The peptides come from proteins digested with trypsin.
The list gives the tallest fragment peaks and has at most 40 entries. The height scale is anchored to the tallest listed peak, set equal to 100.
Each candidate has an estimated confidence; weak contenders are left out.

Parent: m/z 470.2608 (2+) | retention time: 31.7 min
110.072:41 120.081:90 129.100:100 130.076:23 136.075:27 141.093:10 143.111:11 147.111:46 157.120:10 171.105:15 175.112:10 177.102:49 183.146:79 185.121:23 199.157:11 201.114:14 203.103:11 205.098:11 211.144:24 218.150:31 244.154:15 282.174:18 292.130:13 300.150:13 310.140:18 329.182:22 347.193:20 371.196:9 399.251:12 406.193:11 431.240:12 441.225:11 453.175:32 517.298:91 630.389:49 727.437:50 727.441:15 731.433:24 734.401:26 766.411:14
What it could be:
1) [Gln->pyro-Glu]-QTPLGIEAK, 0.99
Modifications: cyclisation to pyroglutamate on the N-terminus; Molecular formula: C42H70N10O14; Precursor mass error: -0.3 ppm; Share of listed intensity explained: 32%; Cleavages seen: 6 of 8; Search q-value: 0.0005; Observed mass: 938.507 Da
Ion assignments:
y1 147.11
y2 218.15
b3-H2O 292.13
b3 310.14
y3-H2O 329.18
y3 347.19
internal GIEA 371.20
b4-NH3 406.19
y5 517.30
y6 630.39
y7 727.44